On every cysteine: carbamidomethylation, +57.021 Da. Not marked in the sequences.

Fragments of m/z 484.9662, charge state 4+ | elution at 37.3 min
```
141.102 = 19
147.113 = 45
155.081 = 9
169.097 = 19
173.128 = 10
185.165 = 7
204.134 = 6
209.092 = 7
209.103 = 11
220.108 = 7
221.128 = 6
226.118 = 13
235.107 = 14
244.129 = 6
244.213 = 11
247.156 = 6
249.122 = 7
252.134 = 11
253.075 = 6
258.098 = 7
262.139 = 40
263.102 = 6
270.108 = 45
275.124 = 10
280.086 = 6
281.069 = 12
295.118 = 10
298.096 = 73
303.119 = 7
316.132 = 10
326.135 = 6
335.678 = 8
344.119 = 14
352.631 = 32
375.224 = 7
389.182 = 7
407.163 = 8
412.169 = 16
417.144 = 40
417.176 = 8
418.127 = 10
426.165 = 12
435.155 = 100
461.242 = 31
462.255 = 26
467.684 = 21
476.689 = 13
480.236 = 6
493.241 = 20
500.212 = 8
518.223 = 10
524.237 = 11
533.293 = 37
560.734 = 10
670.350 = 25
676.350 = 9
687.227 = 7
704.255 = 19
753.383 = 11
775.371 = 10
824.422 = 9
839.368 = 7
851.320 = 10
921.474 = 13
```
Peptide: CHHPGDFTPAM(ox)HASLDK
Probability: 95%
Formula: C82H121N25O26S2 | Error: +0.0 ppm | Share of listed intensity explained: 78% | Neutral mass: 1935.836 Da | Cleavage: one end was not made by the enzyme
Ions assigned: {"b_3": 435.16, "b_2": 298.10, "y_1": 147.11, "internal PGD": 270.11, "b_3-H2O": 417.14, "y_2": 262.14, "y_5": 533.29, "b_6 2+": 352.63, "y_9-CH4SO 2+": 461.24, "y_4": 462.26, "y_6": 670.35, "b_8-H2O 2+": 467.68, "y_9 2+": 493.24, "b_6": 704.26, "internal PA-CO": 141.10, "internal PA": 169.10, "internal DF-CO": 235.11, "b_8 2+": 476.69, "y_9-CH4SO": 921.47, "b_7 2+": 426.17, "internal HA": 209.10, "y_7-CH4SO": 753.38, "internal PAM(ox)": 316.13, "b_7": 851.32, "internal HH": 275.12, "internal PGDFT": 518.22, "b_5 2+": 295.12, "b_10 2+": 560.73, "y_8-CH4SO": 824.42, "internal PG": 155.08, "internal PGDF": 417.18, "y_6 2+": 335.68, "a_3": 407.16, "y_3": 375.22, "internal FT": 249.12, "internal FT-CO": 221.13, "b_2-H2O": 280.09, "y_2-H2O": 244.13, "internal DF": 263.10}

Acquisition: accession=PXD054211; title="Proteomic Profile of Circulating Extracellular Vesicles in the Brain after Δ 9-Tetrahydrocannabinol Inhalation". Species: Rattus norvegicus. Recorded for this sample: strain: Wistar; material: cerebrospinal fluid extracellular vesicles; extract: size-exclusion EV isolation, RIPA lysis, tryptic digest. Cleavage enzyme: trypsin. The peptides were measured on Q Exactive HF-X.